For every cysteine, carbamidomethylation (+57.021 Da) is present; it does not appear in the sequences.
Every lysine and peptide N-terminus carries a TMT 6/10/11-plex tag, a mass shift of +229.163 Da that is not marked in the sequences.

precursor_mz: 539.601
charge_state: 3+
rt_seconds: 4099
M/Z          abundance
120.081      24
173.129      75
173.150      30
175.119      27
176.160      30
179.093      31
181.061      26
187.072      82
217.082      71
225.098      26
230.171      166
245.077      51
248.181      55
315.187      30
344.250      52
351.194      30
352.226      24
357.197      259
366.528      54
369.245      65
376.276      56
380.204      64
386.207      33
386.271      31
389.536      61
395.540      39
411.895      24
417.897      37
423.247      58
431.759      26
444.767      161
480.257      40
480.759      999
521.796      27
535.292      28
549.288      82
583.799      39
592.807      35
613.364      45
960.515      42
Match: RPFTNDHSLDEG
Probability: 70%
Not ruled out: none close
Peaks accounted for:
- 480.759: b6++
- 230.171: whole tag
- 187.072: y2-H2O
- 549.288: b7++
- 217.082: DE-CO internal
- 423.247: b5++
- 245.077: DE internal
- 613.364: b3-NH3
- 960.515: b6
- 583.799: b8-H2O++
- 592.807: b8++
- 386.271: b1
- 225.098: HS internal
- 120.081: immonium F

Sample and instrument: This one is from Mus musculus. Recorded for this sample: material: cultured cortical neurons; time: 14-15 days in vitro; medium: Basal Medium Eagle with B-27, FBS, glucose, L-glutamine; extract: phosphopeptide enrichment; mixed conditions: control vector (channels 126-128C) and Slk knockdown shRNA (channels 129N-131). The sample was digested using trypsin. Instrument = Q Exactive; fragmentation = HCD.